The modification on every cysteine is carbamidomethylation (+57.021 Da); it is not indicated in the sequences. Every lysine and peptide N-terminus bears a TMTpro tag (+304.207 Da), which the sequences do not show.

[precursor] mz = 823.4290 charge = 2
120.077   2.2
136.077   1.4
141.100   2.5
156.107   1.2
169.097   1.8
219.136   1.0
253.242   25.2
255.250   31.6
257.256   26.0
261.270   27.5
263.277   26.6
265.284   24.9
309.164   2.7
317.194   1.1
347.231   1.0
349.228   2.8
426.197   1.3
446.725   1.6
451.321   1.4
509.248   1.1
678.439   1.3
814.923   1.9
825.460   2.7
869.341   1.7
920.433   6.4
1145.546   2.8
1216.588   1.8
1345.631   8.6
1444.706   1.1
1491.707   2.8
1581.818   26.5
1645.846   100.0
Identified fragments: 451.321 is y1, 678.439 is y3, 869.341 is b4, 814.923 is precursor-17^2+, 1645.846 is precursor
ID: ECCDVVQK, 0.90
Modified residues: only the fixed ones
Bond coverage: 3 of 7
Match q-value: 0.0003
Protein: p21-activated protein kinase-interacting protein 1 (Pak1ip1, G3HST8)
Stretches of unproven order: E1-D4, V6-Q7

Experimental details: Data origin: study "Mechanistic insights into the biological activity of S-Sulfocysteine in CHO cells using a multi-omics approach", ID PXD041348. The sample material stems from Cricetulus griseus. Sample details: run type: fraction series; strain: CHO-K1 GS; material: cells; extract: tryptic peptides, high pH reversed-phase fraction; fraction: fraction 2. The protease here was trypsin. Instrument | timsTOF Pro.